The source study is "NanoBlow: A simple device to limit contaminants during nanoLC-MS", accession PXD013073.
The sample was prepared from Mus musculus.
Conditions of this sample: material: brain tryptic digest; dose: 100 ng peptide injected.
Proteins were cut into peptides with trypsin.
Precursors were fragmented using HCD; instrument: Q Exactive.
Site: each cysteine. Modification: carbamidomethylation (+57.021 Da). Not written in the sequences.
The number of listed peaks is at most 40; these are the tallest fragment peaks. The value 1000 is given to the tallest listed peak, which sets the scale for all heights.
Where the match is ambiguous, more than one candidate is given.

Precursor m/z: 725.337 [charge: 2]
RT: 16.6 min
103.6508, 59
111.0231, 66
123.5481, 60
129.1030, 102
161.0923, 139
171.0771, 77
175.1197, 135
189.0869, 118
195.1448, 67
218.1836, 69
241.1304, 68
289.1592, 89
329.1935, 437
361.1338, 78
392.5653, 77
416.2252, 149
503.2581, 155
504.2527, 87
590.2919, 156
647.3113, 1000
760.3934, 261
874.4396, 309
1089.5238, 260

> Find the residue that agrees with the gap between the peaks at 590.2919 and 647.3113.
The spacing of 57.0194 matches glycine (G), whose residue mass is 57.0215.

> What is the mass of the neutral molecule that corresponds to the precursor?
Evaluating 2 × (m/z − 1.00728) gives 1448.659 Da.

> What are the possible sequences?
STGDSQNLGSSSPGR [99%]

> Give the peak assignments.
a2+ 161.0923
b2-H2O+ 171.0771
y1+ 175.1197
b2+ 189.0869
y3+ 329.1935
b4+ 361.1338
y4+ 416.2252
y5+ 503.2581
y6+ 590.2919
y7+ 647.3113
y8+ 760.3934
y9+ 874.4396
y11+ 1089.5238